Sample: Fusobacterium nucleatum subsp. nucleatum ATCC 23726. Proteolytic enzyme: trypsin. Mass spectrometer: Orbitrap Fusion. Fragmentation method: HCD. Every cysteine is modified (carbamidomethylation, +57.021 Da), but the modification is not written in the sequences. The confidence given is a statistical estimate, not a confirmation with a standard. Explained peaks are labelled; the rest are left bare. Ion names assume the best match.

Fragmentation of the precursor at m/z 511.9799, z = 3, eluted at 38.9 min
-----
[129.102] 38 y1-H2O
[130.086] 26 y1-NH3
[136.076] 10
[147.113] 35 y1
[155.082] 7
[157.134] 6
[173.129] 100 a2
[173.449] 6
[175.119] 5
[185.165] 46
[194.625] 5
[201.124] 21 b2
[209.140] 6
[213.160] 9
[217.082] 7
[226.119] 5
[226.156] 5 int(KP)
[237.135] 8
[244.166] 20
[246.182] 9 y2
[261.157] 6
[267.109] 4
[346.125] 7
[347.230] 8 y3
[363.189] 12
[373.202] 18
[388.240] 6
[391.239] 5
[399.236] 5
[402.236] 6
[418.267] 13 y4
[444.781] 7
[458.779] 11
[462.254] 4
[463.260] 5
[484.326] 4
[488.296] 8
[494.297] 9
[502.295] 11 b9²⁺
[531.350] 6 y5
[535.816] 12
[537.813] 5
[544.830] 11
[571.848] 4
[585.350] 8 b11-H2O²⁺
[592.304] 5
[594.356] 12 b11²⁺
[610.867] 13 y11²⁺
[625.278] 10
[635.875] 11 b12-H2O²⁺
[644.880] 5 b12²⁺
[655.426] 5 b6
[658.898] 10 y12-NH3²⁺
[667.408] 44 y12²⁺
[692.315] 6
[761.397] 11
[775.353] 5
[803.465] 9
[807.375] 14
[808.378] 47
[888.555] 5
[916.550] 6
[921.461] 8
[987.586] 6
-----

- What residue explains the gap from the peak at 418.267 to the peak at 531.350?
  The residue mass of leucine or isoleucine (L/I) is 113.084, which matches the gap of 113.083.

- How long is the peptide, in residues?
  It has 14 residues.

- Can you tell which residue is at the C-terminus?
  Lysine (K).

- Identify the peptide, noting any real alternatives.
  1. SIIGRKPNHIATVK (99%)